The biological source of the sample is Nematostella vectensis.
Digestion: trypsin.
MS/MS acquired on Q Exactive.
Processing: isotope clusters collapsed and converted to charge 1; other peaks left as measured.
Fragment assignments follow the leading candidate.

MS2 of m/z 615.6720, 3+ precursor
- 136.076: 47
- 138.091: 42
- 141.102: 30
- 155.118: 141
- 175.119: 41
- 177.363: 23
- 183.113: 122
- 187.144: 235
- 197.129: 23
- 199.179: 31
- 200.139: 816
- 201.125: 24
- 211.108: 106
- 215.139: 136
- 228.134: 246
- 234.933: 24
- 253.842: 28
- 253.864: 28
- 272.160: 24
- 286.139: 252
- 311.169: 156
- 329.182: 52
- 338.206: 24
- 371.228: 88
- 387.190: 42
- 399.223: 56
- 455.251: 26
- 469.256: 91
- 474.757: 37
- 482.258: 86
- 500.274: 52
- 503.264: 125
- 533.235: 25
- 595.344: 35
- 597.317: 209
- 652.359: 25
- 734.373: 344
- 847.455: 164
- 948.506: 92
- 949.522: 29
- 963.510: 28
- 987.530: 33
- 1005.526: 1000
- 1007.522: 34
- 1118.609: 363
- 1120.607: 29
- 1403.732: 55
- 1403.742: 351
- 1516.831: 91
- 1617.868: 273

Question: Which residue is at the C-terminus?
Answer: R = arginine.

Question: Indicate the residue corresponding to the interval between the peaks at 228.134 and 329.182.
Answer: The match is threonine (T): gap 101.048, residue mass 101.048.

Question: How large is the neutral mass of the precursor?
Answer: The m/z less the proton mass (1.00728), all multiplied by 3, is 1843.994 Da.

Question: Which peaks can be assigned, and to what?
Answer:
* 175.12 = y_1
* 469.26 = y_3
* 597.32 = y_4
* 734.37 = y_5
* 847.46 = y_6
* 948.51 = y_7
* 474.76 = y_7²⁺
* 1005.53 = y_8
* 503.26 = y_8²⁺
* 1118.61 = y_9
* 1403.74 = y_12
* 1516.83 = y_13
* 1617.87 = y_14
* 228.13 = b_2
* 329.18 = b_3
* 211.11 = b_2-NH3
* 311.17 = b_3-H2O
* 482.26 = b_5-NH3
* 200.14 = a_2
* 187.14 = int(LT-CO)
* 197.13 = int(LT-H2O)
* 215.14 = int(LT)
* 272.16 = int(TLG)
* 286.14 = int(LGD)
* 387.19 = int(TLGD)
* 399.22 = int(LGDL)

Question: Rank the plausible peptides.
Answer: NLTLGDLIGTLHQFFR (secure)